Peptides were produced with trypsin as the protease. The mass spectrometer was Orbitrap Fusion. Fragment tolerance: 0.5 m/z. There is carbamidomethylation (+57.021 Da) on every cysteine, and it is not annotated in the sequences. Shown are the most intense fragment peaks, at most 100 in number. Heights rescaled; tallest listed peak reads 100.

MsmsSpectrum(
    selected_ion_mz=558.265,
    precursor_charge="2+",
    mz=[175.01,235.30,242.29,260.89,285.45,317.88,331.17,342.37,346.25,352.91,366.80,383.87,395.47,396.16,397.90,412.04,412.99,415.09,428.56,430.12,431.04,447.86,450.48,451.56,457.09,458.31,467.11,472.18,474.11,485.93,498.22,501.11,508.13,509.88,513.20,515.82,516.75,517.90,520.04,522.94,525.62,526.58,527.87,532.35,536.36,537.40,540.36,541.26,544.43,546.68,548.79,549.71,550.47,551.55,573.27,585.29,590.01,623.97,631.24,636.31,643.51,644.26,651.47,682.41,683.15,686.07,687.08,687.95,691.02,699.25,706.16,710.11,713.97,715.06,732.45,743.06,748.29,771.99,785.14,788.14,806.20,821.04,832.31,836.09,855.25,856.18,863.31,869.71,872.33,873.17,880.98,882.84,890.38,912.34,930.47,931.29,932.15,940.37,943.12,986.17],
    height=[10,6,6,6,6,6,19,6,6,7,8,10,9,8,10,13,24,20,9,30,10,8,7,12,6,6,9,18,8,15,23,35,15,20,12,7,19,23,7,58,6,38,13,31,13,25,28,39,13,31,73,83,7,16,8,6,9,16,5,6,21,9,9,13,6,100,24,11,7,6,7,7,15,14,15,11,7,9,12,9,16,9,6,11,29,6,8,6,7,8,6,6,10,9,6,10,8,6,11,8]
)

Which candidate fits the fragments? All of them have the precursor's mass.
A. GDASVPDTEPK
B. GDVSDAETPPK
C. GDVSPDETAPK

Candidate A. b and y ions matched to peaks: 9 for A, 4 for B and 3 for C.

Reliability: 98%
Matched peaks: b4 331.17 | b5-H2O 412.04 | b5 430.12 | b5 13C 431.04 | y4-NH3 457.09 | y9^2+ 472.18 | y4 474.11 | precursor-H2O^2+ 548.79 | y6 686.07 | y6 13C 687.08